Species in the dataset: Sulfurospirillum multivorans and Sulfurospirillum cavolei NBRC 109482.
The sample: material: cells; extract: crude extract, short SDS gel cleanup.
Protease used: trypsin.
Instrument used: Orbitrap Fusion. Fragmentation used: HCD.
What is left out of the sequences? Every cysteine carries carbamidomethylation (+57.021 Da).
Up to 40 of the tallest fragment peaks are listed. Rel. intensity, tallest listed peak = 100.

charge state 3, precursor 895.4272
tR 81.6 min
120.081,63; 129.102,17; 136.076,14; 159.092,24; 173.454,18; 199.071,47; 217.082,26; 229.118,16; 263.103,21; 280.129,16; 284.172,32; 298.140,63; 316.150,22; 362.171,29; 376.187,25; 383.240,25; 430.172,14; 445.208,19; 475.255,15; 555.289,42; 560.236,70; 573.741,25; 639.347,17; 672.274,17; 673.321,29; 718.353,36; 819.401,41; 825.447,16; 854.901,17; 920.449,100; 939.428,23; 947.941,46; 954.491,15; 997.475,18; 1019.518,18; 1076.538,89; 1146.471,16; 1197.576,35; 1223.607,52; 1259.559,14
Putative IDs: {"ESVFDLVWNENQFGVTTYGDVHK": 0.99}
Elemental formula: C122H174N30O39
Precursor mass error: +1.6 ppm
Share of listed intensity explained: 85%
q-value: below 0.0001
From protein: Glycine--tRNA ligase alpha subunit (glyQ, A0AA86ANI1)
Location: 173-195
Precursor neutral mass: 2683.260 Da
Order taken from the database: E1-S2, F4-L6, N9-Q12, G19-D20, H22-K23
Explained peaks:
ion	m/z
y2	284.17
y3	383.24
y5	555.29
y6	718.35
y7	819.40
y8	920.45
y9	1019.52
y10	1076.54
y11	1223.61
y15^2	854.90
y16^2	947.94
y17^2	997.48
b2	217.08
b3	316.15
y1-H2O	129.10
y16-NH3^2	939.43
b2-H2O	199.07
b3-H2O	298.14
b4-H2O	445.21
b5-H2O	560.24
b6-H2O	673.32
int. DL	229.12
int. FD	263.10
int. VFD	362.17
int. FDL	376.19
int. WNE	430.17
int. VFDL	475.26
imm(F)	120.08
imm(Y)	136.08
imm(W)	159.09